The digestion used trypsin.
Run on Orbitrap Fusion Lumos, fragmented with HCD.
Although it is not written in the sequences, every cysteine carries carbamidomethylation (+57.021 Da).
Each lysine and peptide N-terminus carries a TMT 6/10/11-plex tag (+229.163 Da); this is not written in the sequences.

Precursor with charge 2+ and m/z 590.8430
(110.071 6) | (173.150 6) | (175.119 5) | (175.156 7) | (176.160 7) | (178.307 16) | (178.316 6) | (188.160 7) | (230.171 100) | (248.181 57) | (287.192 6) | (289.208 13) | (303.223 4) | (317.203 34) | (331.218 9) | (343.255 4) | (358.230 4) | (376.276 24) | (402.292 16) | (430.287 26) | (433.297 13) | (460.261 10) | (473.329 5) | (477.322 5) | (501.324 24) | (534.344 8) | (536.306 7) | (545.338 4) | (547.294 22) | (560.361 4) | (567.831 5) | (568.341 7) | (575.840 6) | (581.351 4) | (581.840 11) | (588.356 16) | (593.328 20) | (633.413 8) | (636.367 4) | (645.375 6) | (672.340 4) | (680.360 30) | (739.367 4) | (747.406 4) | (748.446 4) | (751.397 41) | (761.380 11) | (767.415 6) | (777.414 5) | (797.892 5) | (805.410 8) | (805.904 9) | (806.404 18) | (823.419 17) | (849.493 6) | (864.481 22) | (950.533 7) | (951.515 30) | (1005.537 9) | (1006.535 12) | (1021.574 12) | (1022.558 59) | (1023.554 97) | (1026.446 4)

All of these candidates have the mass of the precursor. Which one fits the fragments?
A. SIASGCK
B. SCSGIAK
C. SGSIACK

Pick A, SIASGCK. How many b and y ions match? 12 for A, 4 for B and 6 for C.

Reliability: near certain, 99%
Peaks accounted for:
230.17  intact tag
289.21  a1
317.20  b1
376.28  y1
402.29  a2
430.29  b2
473.33  a3
501.32  b3
536.31  y2
560.36  a4
581.84  prec-H2O^2
588.36  b4
593.33  y3
645.38  b5
680.36  y4
751.40  y5
777.41  a6
805.41  b6
864.48  y6
Further peaks fit a co-eluting peptide: TTDVTGK [z=2] - y2 433.30, y3 534.34, b3 547.29, y4 633.41, b5 747.41, y5 748.45, y6 849.49